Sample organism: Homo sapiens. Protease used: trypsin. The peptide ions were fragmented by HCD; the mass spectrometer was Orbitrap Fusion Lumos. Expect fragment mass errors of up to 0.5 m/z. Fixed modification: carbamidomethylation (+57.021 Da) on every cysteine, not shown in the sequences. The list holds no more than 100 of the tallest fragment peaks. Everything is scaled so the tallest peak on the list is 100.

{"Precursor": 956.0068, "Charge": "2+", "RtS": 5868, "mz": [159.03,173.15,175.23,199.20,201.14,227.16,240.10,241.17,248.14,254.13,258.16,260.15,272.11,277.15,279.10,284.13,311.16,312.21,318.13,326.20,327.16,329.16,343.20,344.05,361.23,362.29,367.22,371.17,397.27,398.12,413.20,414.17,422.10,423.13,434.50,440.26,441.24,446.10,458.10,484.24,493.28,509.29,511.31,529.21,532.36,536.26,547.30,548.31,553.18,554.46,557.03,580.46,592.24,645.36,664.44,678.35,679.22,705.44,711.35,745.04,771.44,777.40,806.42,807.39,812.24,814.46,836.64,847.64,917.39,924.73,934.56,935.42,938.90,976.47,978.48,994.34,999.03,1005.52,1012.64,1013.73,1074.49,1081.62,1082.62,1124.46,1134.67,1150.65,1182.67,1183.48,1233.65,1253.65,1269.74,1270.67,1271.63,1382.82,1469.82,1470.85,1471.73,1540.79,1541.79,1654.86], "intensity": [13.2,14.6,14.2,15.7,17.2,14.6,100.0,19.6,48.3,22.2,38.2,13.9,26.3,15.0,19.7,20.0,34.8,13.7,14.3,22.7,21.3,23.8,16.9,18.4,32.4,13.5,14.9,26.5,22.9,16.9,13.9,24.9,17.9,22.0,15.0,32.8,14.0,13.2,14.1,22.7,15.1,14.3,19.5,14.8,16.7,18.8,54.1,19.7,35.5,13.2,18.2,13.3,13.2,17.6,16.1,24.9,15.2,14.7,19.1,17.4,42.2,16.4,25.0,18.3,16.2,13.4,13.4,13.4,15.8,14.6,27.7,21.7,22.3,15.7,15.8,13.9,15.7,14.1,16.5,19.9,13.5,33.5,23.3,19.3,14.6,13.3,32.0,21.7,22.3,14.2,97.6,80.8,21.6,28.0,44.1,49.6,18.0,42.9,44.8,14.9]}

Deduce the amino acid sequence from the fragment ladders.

Converting the precursor at m/z 956.0068 (2+) to neutral mass gives 1909.999 Da.

Series: y; read from: C-terminus; start: water plus a proton (19.018):
y2 248.14: +229.12 = a gap that could be D + N, or K/Q + T
y3 361.23: +113.09 = L/I
y4 547.30: +186.07 = W
y5 678.35: +131.05 = M
y6 806.42: +128.07 = K/Q
y7 934.56: +128.14 = K/Q
y8 1081.62: +147.06 = F
y9 1182.67: +101.05 = T
y10 1269.74: +87.07 = S
y11 1382.82: +113.08 = L/I
y12 1469.82: +87.00 = S
y13 1540.79: +70.97 = A
From: last y ion; to: whole peptide (MH+); difference: 370.22 = a gap, not read here

Beginning at a proton (1.007), read the b ions from the N-terminus:
b 258.16: +257.15 = a gap that could be A + W, or C(+57.02) + P, or E + K/Q, or R + T
b 371.17: +113.01 = L/I
b 529.21: +158.04 = a gap that could be A + S, or G + T
b 1233.65: +704.44 = a gap, not read here

These steps get as far as [257.15]LASLSTF(K/Q)(K/Q)MWL[229.12], leaving the gaps open. Mass does not tell L from I, so L stands for either.

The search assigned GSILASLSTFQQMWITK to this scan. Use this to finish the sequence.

257.15: GSI, 257.138 by calculation
229.12: TK, 229.143 by calculation
The whole peptide comes to 1909.997 Da, against 1909.999 measured.

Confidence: high
Matched peaks: 159.03 = immonium W, 240.10 = b3-H2O, 248.14 = y2, 258.16 = b3, 343.20 = a4 or y3-H2O, 361.23 = y3, 371.17 = b4, 511.31 = b6-H2O, 529.21 = b6, 547.30 = y4, 548.31 = y4 isotope, 678.35 = y5, 711.35 = b8-H2O, 806.42 = y6, 934.56 = y7, 1081.62 = y8, 1082.62 = y8 isotope, 1182.67 = y9, 1183.48 = y9 isotope, 1233.65 = b12, 1269.74 = y10, 1270.67 = y10 isotope, 1382.82 = y11, 1469.82 = y12, 1470.85 = y12 isotope, 1540.79 = y13, 1541.79 = y13 isotope